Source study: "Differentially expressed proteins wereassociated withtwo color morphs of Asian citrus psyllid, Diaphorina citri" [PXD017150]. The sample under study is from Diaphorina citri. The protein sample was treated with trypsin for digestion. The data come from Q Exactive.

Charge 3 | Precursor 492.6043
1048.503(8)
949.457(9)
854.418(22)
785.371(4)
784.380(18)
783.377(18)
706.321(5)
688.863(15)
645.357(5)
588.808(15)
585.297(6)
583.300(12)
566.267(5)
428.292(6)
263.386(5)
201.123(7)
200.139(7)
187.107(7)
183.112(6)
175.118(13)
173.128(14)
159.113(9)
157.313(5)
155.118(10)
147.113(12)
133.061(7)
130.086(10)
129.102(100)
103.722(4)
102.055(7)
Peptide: VSLKVDKEDDSLK (0.99)
Modified residues: none; Elemental formula: C63H110N16O24; Precursor mass error: +2.2 ppm; Matched intensity: 56%; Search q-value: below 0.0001
Annotation: immonium E at 102.055, y1-H2O at 129.102, y1-NH3 at 130.086, y1 at 147.113, a2 at 159.113, b2 at 187.107, b4 at 428.292, y10++ at 588.808, y11++ at 645.357, y12++ at 688.863, y6 at 706.321, y8 at 949.457, y9 at 1048.503